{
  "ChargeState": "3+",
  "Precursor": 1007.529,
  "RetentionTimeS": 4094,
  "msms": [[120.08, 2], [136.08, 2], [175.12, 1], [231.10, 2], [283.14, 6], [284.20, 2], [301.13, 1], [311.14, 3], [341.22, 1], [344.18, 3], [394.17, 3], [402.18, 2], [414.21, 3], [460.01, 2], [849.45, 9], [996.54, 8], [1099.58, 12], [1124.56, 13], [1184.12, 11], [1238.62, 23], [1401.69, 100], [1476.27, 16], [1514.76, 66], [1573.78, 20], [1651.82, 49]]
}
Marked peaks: F immonium (120.08); Y immonium (136.08); y1 (175.12); TE internal (231.10); a2 (283.14); LVA internal (284.20); b2 (311.14); AVGL internal (341.22); TEL internal (344.18); b3-H2O (394.17); LYH internal (414.21); y7 (849.45); y8 (996.54); y9 (1124.56); y20^2 (1184.12); y10 (1238.62); y11 (1401.69); y12 (1514.76); y13 (1651.82)
Candidate: FYTELVAVGLLYHLYNQFAFNTLQR [probable]
Elemental formula: C145H210N34O37; Calculated mass: 3019.5596 Da; Share of listed intensity explained: 85%; Bonds covered: 10 of 24; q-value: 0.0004; Measured neutral mass: 3019.565 Da; Order not fixed by the main ion series: F1-Y2, T3-L5, V6-Y12, A19-Q24

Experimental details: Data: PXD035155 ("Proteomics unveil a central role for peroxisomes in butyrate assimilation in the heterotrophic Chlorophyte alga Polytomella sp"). The sample was obtained from Polytomella sp. SAG 198.80. The sample: strain: SAG 198.80; material: cells; medium: HBP medium with butyrate (1 gC/L); time: exponential growth phase. Digested with trypsin. Data were collected on Q Exactive HF.